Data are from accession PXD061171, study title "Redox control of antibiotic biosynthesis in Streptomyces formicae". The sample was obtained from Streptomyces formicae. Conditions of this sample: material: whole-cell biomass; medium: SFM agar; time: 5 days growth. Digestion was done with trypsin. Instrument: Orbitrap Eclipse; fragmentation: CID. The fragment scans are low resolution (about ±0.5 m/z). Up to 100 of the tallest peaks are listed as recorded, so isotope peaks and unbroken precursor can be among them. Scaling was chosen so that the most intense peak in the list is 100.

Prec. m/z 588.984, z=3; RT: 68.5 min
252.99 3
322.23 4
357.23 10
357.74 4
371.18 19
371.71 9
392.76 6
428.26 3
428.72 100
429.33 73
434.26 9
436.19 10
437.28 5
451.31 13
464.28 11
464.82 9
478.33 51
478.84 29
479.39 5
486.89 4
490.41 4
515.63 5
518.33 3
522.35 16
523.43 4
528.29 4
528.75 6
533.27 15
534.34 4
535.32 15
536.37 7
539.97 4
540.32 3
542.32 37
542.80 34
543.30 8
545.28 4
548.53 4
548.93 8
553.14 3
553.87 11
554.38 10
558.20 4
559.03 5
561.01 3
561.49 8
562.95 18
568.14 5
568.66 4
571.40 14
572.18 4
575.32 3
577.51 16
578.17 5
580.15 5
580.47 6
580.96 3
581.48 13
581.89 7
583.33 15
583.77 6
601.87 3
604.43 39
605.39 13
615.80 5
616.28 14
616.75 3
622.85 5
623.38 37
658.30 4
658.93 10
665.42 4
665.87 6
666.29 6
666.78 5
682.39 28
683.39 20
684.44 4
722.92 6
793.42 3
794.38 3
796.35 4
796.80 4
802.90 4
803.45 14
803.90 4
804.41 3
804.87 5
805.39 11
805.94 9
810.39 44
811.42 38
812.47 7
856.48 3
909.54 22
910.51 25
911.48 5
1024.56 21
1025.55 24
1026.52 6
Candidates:
  [+304.2071]-EVAHDVQFVNFR (prob. 0.99)
Modifications: a TMTpro tag on the N-terminus | Chemical formula: C74[13C]7H122N20[15N]2O22 | Bond coverage: 9 of 11 | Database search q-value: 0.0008 | Protein's organism: Streptomyces formicae | Peptide ends: one end was not made by the enzyme | Order taken from the database: V2-A3, F11-R12
Assignments: 322.23 [y(2)], 371.18 [b(4)++], 428.72 [b(5)++], 434.26 [b(1)], 436.19 [y(3)], 478.33 [b(6)++], 518.33 [y(4)-NH3], 533.27 [b(2) or b(7)-H2O++], 535.32 [y(4)], 536.37 [y(4) isotope], 542.32 [b(7)++], 581.48 [y(9)++], 583.33 [parent-H2O+++], 604.43 [b(3)], 605.39 [b(3) isotope], 615.80 [b(8)++], 682.39 [y(5)], 810.39 [y(6)], 856.48 [b(5)], 909.54 [y(7)], 1024.56 [y(8)]